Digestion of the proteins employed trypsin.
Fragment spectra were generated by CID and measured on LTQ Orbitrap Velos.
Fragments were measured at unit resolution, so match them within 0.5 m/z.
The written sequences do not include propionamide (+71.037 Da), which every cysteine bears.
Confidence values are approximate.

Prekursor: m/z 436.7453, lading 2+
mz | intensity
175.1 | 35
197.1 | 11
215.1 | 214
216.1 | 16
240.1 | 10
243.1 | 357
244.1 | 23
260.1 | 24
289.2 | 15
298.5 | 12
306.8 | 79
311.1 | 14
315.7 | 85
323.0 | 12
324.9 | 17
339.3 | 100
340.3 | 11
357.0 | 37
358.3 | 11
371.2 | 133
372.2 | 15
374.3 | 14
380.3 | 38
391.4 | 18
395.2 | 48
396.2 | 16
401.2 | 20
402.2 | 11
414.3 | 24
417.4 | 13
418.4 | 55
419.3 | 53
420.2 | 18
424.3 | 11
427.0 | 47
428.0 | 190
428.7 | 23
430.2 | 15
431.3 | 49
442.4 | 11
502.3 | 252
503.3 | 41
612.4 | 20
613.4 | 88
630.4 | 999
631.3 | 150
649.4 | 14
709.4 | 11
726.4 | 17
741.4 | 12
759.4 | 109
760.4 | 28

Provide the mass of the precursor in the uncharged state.
Take the m/z, subtract 1.00728, multiply what remains by 2, and you get 871.476 Da.

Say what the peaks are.
| m/z | ion |
|---|---|
| 260.1 | y2 +IK |
| 431.3 | y4 +GN |
| 502.3 | y5 +A |
| 630.4 | y6 +Q |
| 315.7 | y6(2+) |
| 759.4 | y7 +E |
| 380.3 | y7(2+) |
| 243.1 | b2 +IE |
| 371.2 | b3 +Q |
| 612.4 | y6-18 |
| 215.1 | a2 |
| 613.4 | b6 or y6-17 |
| 428.0 | prec-18(2+) |
| 372.2 | b3 iso1 |
| 503.3 | y5 iso1 |
| 631.3 | y6 iso1 |
| 760.4 | y7 iso1 |

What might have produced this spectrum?
IEQAGNIK (very strong, 99%)

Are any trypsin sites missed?
No site was missed.

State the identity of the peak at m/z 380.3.
The peak at m/z 380.3 is the ion y7(2+), which here means the last 7 residues (EQAGNIK), charge 2+.

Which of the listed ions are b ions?
b2 and b3.

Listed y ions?
y2, y4, y5, y6 and y7.